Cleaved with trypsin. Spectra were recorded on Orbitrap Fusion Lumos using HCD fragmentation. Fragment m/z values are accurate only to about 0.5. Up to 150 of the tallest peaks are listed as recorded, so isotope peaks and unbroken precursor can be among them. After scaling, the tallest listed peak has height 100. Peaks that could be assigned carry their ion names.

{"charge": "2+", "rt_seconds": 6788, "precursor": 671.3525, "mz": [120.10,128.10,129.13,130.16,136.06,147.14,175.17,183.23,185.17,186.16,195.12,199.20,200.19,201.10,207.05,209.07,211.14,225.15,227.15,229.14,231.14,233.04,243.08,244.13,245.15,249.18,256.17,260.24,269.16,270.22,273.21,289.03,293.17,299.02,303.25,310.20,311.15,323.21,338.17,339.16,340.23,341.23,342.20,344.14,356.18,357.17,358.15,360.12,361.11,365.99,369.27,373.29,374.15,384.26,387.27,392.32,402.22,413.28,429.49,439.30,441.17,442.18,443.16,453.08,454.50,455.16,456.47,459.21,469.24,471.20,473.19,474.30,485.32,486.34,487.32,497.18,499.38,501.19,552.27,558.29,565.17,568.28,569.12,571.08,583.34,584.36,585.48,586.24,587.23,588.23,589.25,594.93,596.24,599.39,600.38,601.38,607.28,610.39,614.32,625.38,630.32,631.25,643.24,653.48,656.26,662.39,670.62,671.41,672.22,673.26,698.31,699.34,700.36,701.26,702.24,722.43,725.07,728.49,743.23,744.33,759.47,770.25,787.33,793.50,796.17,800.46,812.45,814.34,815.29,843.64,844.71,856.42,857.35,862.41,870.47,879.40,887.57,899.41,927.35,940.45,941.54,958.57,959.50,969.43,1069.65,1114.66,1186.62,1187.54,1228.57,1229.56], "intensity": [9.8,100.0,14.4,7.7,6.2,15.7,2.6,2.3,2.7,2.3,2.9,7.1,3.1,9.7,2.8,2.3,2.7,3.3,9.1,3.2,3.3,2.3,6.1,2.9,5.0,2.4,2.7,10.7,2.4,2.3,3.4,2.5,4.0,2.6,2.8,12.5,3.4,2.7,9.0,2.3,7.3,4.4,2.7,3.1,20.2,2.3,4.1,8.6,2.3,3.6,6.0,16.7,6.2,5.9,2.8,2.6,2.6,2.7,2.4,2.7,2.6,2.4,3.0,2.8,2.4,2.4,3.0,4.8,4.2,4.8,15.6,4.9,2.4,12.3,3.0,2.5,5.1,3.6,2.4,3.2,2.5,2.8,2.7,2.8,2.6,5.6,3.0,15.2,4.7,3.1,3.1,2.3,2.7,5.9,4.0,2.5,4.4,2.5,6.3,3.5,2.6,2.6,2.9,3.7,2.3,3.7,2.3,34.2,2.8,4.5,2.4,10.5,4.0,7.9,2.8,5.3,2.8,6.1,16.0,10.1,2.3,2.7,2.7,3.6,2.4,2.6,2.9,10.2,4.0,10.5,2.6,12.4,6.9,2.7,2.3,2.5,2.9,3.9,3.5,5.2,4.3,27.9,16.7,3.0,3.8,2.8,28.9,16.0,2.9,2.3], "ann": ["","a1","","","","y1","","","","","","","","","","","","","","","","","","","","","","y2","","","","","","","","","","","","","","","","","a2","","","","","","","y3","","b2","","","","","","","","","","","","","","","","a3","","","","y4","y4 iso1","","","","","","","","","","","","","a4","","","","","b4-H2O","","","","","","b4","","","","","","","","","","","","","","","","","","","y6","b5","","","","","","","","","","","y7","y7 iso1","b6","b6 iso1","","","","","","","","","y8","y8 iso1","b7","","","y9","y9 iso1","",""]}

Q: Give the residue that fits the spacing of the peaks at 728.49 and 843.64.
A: A difference of 115.15 is observed; it matches aspartate (D), residue mass 115.03.

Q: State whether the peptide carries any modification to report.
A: Affirmative: acetylation on the N-terminus and N-ethylmaleimide on C2.

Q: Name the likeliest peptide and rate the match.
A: (ac)-IC(nem)DDELILIK
Confidence: fairly confident, 90%
Other contenders: none in contention